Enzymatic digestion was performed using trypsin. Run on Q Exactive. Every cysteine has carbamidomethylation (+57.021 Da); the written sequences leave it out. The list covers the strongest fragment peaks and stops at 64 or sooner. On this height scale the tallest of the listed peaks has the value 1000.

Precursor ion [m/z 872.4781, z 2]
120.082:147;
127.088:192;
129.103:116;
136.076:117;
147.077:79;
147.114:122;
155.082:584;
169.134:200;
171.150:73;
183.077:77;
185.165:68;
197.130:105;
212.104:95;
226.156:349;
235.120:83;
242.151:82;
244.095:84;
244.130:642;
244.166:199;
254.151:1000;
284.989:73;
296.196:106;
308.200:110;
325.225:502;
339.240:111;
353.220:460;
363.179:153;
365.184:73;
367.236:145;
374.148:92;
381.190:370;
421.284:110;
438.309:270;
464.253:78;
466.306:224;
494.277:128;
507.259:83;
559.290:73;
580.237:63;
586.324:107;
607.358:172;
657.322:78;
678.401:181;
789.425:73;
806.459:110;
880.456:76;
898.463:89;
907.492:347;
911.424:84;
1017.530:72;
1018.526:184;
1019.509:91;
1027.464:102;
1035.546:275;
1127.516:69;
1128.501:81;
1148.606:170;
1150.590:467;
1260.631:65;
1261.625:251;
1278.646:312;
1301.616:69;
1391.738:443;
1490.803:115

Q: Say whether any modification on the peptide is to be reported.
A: No.

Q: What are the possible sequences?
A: GPVVLQDQTQALLHPQ (prob. 0.99)

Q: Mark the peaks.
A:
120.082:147 [unassigned];
127.088:192 [a2];
129.103:116 [unassigned];
136.076:117 [unassigned];
147.077:79 [y1];
147.114:122 [unassigned];
155.082:584 [b2];
169.134:200 [int(PV-CO)];
171.150:73 [unassigned];
183.077:77 [unassigned];
185.165:68 [unassigned];
197.130:105 [int(PV)];
212.104:95 [unassigned];
226.156:349 [a3];
235.120:83 [int(HP)];
242.151:82 [int(LQ)];
244.095:84 [int(QD)];
244.130:642 [y2];
244.166:199 [unassigned];
254.151:1000 [b3];
284.989:73 [unassigned];
296.196:106 [int(PVV)];
308.200:110 [unassigned];
325.225:502 [a4];
339.240:111 [unassigned];
353.220:460 [b4];
363.179:153 [y3-H2O];
365.184:73 [unassigned];
367.236:145 [unassigned];
374.148:92 [unassigned];
381.190:370 [y3];
421.284:110 [unassigned];
438.309:270 [a5];
464.253:78 [unassigned];
466.306:224 [b5];
494.277:128 [y4];
507.259:83 [unassigned];
559.290:73 [unassigned];
580.237:63 [unassigned];
586.324:107 [unassigned];
607.358:172 [y5];
657.322:78 [unassigned];
678.401:181 [y6];
789.425:73 [y7-NH3];
806.459:110 [y7];
880.456:76 [unassigned];
898.463:89 [unassigned];
907.492:347 [unassigned];
911.424:84 [unassigned];
1017.530:72 [unassigned];
1018.526:184 [unassigned];
1019.509:91 [unassigned];
1027.464:102 [unassigned];
1035.546:275 [unassigned];
1127.516:69 [unassigned];
1128.501:81 [unassigned];
1148.606:170 [unassigned];
1150.590:467 [y10];
1260.631:65 [y11-H2O];
1261.625:251 [y11-NH3];
1278.646:312 [y11];
1301.616:69 [unassigned];
1391.738:443 [y12];
1490.803:115 [y13]

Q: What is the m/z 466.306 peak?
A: The ion observed at m/z 466.306 is b5. It represents the first 5 residues (GPVVL), charge 1+.

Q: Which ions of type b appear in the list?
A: b2, b3, b4 and b5.